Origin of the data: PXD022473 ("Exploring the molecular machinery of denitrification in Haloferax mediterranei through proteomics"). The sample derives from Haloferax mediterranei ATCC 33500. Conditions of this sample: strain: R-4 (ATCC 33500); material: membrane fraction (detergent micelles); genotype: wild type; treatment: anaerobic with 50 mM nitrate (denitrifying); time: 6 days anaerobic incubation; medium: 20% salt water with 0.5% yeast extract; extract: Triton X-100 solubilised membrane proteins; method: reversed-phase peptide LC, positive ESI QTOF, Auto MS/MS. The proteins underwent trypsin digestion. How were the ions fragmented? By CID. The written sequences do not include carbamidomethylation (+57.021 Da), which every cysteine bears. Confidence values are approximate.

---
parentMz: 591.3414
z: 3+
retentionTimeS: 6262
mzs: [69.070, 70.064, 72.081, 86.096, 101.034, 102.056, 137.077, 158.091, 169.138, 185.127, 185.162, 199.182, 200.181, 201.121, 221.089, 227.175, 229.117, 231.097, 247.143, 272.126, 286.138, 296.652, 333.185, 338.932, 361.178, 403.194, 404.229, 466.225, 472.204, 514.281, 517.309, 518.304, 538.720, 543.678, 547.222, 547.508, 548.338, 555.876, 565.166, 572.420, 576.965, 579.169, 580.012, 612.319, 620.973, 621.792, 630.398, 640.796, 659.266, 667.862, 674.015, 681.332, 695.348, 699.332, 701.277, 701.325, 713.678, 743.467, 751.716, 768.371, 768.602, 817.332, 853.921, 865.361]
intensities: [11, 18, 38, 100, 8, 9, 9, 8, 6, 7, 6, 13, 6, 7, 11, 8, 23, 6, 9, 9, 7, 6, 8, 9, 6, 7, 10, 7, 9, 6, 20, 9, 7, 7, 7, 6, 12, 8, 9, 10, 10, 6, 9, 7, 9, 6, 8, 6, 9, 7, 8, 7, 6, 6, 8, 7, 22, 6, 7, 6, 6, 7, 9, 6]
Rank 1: VEEVGYPVGVLLLATGR [0.90]
Mods: none; Formula: C81H134N20O24; Theoretical neutral mass: 1770.9880 Da; Precursor error: +8.1 ppm; Explained intensity: 40%; Bond coverage: 7 of 16; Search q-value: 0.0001; Protein match: Uncharacterized protein (HFX_2180, I3R6K9); Location: 228-244; Species: Haloferax mediterranei; Stretches of unproven order: V1-E2, E3-Y6, P7-V10, T15-R17
Fragment annotation: imm(P) (70.064), imm(V) (72.081), imm(L/I) (86.096), y1-17 (158.091), a2 (201.121), b2 (229.117), EVG internal (286.138), y3 (333.185), y4 (404.229), y5 (517.309), y11^2 (548.338), y6 (630.398), y7 (743.467)